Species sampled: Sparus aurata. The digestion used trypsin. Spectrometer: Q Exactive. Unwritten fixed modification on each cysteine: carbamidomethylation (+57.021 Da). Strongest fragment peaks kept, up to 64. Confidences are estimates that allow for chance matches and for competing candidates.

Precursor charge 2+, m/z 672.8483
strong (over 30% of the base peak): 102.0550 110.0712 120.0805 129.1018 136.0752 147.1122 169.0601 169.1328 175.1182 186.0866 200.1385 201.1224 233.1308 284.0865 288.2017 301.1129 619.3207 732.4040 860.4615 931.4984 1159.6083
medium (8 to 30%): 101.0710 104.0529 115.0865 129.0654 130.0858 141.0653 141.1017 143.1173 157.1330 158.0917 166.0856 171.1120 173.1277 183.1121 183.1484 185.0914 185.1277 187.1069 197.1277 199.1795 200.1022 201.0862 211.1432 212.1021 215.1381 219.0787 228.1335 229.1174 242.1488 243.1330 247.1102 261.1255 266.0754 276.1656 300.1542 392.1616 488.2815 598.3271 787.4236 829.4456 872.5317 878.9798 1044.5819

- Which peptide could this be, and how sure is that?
  GQDLAQLMAEIR - firm, 99%

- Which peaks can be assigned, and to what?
  Q immonium: 101.0710
E immonium: 102.0550
M immonium: 104.0529
a2: 158.0917
b2-NH3: 169.0601
y1: 175.1182
b2: 186.0866
b3-NH3: 284.0865
y2: 288.2017
internal DLA: 300.1542
b3: 301.1129
y4: 488.2815
y5: 619.3207
y6: 732.4040
y7: 860.4615
y8: 931.4984
y9: 1044.5819
y10: 1159.6083

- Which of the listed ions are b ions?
  b2 and b3.